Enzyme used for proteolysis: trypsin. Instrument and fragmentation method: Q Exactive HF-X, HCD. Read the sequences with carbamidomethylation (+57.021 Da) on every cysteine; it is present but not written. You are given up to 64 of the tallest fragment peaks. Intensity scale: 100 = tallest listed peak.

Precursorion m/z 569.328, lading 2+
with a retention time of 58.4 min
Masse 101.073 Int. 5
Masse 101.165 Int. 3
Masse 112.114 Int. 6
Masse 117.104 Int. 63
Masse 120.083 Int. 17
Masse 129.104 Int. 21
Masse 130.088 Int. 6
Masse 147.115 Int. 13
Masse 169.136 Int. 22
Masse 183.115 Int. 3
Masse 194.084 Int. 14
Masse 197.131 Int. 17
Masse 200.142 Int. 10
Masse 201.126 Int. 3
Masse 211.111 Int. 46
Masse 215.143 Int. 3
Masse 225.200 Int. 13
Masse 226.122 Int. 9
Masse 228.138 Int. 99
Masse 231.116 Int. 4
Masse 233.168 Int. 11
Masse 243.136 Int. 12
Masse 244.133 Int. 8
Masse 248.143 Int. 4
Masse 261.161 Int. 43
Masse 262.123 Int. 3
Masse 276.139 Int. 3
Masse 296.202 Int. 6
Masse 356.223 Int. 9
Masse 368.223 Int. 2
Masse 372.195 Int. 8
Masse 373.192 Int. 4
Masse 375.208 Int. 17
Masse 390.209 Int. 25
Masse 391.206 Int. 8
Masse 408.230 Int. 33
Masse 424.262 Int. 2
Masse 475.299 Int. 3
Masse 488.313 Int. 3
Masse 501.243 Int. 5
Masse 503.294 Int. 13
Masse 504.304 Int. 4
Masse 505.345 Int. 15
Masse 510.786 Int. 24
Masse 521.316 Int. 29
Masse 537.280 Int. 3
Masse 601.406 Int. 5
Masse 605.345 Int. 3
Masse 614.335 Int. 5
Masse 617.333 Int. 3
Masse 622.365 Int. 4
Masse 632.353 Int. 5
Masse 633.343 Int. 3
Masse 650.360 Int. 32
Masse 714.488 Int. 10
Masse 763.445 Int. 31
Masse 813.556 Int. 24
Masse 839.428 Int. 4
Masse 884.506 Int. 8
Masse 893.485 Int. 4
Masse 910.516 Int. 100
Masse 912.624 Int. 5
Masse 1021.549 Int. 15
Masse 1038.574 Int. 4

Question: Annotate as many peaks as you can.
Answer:
immonium Q: 101.073
immonium F: 120.083
y1-H2O: 129.104
y1-NH3: 130.088
y1: 147.115
a2: 200.142
b2-NH3: 211.111
internal-LE-CO: 215.143
b2: 228.138
internal-LE: 243.136
y2-NH3: 244.133
internal-QF-CO: 248.143
y2: 261.161
internal-FN: 262.123
internal-QF: 276.139
internal-LEL: 356.223
internal-FLE-H2O: 372.195
b3: 375.208
internal-FLE: 390.209
y3-NH3: 391.206
y3: 408.230
internal-FLEL: 503.294
y8-H2O^2+: 510.786
y4: 521.316
b5: 617.333
y5-H2O: 632.353
y5: 650.360
y6: 763.445
y7-NH3: 893.485
y7: 910.516
y8-NH3: 1021.549
y8: 1038.574

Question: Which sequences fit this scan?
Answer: {"VQFLELFNK": "99%"}

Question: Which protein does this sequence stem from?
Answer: MarR family transcriptional regulator (BTBSAS_100013, A0A1D2L726, Brochothrix thermosphacta), residues 125 to 133.

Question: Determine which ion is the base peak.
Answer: It is y7 at m/z 910.516: the last 7 residues (FLELFNK), charge 1+.

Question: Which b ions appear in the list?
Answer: b2, b3 and b5.